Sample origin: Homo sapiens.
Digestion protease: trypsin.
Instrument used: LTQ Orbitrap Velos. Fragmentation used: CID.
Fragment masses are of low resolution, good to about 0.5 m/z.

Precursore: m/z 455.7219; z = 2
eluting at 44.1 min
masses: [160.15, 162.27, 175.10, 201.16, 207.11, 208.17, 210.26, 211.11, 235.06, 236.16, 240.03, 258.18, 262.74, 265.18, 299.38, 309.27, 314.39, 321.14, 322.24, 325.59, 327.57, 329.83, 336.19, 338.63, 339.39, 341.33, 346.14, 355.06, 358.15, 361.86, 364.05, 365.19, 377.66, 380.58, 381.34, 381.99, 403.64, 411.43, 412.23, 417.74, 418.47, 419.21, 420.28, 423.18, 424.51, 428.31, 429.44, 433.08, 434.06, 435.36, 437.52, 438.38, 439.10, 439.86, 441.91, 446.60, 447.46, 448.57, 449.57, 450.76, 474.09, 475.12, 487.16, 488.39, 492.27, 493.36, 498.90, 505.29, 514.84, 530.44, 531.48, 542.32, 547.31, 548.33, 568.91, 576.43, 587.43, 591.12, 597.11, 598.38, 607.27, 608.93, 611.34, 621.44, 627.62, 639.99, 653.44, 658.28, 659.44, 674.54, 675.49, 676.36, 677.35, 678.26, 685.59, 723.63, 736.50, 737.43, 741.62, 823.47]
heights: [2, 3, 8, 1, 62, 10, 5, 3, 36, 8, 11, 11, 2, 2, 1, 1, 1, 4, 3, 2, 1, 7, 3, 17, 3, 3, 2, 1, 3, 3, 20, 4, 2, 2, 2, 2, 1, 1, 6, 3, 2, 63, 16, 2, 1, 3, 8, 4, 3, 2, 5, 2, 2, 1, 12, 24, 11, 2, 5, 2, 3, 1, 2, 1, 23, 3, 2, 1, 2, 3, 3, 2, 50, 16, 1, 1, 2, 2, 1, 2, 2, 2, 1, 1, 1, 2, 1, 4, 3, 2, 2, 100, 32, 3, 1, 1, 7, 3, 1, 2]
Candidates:
- SFEQPFR: very high
Formula: C42H59N11O12 | Theoretical neutral mass: 909.4345 Da | Error: -5.7 ppm | Intensity explained: 68% | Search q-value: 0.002 | Protein match: Zinc finger protein 148 (ZNF148, Q9UQR1) | Precursor neutral mass: 909.429 Da
Peak labels:
175.10  y1
419.21  y3
547.31  y4
676.36  y5
338.63  y5^2+
823.47  y6
412.23  y6^2+
235.06  b2
364.05  b3
492.27  b4
658.28  y5-H2O
346.14  b3-H2O
207.11  a2
336.19  a3
446.60  precursor-H2O^2+
365.19  b3 isotope
420.28  y3 isotope
493.36  b4 isotope
548.33  y4 isotope
677.35  y5 isotope